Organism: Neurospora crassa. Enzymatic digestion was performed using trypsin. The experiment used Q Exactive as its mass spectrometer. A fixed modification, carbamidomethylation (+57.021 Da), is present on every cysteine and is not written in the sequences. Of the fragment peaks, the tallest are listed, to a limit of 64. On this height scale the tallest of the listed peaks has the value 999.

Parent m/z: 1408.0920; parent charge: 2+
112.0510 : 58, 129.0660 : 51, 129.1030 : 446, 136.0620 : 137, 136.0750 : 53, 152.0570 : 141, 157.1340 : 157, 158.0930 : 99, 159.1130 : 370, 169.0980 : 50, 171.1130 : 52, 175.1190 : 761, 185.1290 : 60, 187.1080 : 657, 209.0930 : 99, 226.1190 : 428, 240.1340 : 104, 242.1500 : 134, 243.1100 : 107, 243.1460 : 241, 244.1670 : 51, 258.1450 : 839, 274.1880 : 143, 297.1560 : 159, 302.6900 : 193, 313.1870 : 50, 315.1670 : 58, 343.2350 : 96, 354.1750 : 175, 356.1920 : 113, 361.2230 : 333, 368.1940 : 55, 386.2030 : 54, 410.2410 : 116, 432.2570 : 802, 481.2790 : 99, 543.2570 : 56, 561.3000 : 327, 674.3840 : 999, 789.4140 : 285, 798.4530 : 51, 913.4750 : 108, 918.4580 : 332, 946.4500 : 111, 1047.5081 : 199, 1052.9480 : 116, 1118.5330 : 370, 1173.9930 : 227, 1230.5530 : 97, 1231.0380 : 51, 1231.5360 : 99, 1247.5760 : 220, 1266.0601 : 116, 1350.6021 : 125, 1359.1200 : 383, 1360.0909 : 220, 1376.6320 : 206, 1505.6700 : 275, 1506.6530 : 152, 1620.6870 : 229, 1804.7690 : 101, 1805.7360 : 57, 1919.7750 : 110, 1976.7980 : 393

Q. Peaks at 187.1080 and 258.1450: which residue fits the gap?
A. Spacing 71.0370 -> alanine (A), residue mass 71.0371.

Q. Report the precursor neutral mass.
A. It is 2814.169 Da, since (m/z − 1.00728) × 2 gives that value.

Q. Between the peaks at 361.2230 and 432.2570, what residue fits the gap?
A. The spacing comes out at 71.0340. That corresponds to alanine (A), residue mass 71.0371.

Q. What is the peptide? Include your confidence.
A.
  SVAIGANKGDS(ph)DDEEEAEEDLEASVR (high, 99%)

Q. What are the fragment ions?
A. y1 (175.1190) | y2 (274.1880) | y3 (361.2230) | y4 (432.2570) | y5 (561.3000) | y6 (674.3840) | y7 (789.4140) | y8 (918.4580) | y10 (1118.5330) | y11 (1247.5760) | y12 (1376.6320) | y13 (1505.6700) | y14 (1620.6870) | b2 (187.1080) | b3 (258.1450) | b9 (798.4530) | b10 (913.4750) | y1-17 (158.0930) | y11-17 (1230.5530) | y17-98 (1919.7750) | y18-98 (1976.7980) | y19-98^2 (1052.9480) | y22-98^2 (1173.9930) | y24-98^2 (1266.0601) | b2-18 (169.0980) | b3-18 (240.1340) | b5-18 (410.2410) | b6-18 (481.2790) | a2 (159.1130) | internal GA (129.0660) | internal AI-28 (157.1340) | internal VA (171.1130) | internal AI (185.1290) | internal AIG (242.1500) | internal GAN (243.1100) | internal NK (243.1460) | internal AIGA (313.1870) | internal IGAN (356.1920)

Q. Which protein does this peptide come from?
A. Chromatin remodeling complex subunit (arp-5, Q7S9F3), residues 549 to 574.

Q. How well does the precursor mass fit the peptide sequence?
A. From the calculated m/z, 1408.0931, an error of -0.8 ppm follows.